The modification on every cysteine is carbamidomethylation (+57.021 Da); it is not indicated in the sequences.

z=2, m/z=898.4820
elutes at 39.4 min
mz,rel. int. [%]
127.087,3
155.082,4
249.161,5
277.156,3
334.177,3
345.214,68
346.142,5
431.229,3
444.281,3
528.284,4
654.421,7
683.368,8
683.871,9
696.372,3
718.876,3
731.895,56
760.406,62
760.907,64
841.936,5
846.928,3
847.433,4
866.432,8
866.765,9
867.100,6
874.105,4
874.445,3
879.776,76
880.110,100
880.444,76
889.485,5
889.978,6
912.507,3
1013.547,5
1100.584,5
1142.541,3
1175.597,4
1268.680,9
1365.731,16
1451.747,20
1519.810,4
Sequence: LYGPPPASTEEPLVPTK, near certain, 99%
Modifications: none
Molecular formula: C83H130N18O26
Bond coverage: 11 of 16
Taxon: Homo sapiens
Residues the ladder does not order: P6-A7, P12-L13, P15-K17
Annotation: 127.087 int(GP-28), 155.082 int(GP), 249.161 a2, 277.156 b2, 334.177 b3, 345.214 y3, 431.229 b4, 444.281 y4, 528.284 b5, 654.421 y6, 683.368 y13^2, 683.871 y13^2 13C, 696.372 b7, 731.895 y14^2, 760.406 y15^2, 760.907 y15^2 13C, 841.936 y16^2, 912.507 y8, 1013.547 y9, 1100.584 y10, 1142.541 b11, 1268.680 y12, 1365.731 y13, 1451.747 b14, 1519.810 y15

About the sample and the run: Source species: Homo sapiens. The spectra were recorded with HCD fragmentation.